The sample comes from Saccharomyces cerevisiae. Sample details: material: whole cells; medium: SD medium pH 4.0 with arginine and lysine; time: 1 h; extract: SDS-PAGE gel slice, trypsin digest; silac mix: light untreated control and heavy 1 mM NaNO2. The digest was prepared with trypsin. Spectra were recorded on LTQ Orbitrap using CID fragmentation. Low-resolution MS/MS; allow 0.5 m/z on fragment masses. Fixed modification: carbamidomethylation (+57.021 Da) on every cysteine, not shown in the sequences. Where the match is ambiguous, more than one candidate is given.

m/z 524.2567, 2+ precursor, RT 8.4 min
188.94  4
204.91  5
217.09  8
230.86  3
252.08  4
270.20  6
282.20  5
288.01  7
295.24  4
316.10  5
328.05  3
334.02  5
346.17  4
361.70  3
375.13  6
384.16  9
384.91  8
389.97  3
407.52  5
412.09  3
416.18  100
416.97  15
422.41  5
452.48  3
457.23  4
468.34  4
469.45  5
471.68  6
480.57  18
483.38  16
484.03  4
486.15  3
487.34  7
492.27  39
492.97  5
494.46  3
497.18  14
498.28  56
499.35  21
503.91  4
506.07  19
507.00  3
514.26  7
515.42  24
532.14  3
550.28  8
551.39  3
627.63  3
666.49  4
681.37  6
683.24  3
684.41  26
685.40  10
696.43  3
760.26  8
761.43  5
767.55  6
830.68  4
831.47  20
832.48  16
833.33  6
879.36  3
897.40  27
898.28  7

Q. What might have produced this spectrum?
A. SEM[+15.9949]GEPIHK[+4.0251]
ID confidence: confident
Competing matches: none found

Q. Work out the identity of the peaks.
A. {"b_2+": 217.09, "y_2-H2O+": 270.20, "b_3-H2O+": 346.17, "y_7++": 416.18, "y_4+": 498.28, "y_4+ isotope": 499.35, "precursor-H2O++": 515.42, "b_5-H2O+": 532.14, "b_5+": 550.28, "b_5+ isotope": 551.39, "y_6-H2O+": 666.49, "y_6+": 684.41, "y_6+ isotope": 685.40, "b_7+": 760.26, "b_7+ isotope": 761.43, "y_7+": 831.47, "b_8-H2O+": 879.36, "b_8+": 897.40, "b_8+ isotope": 898.28}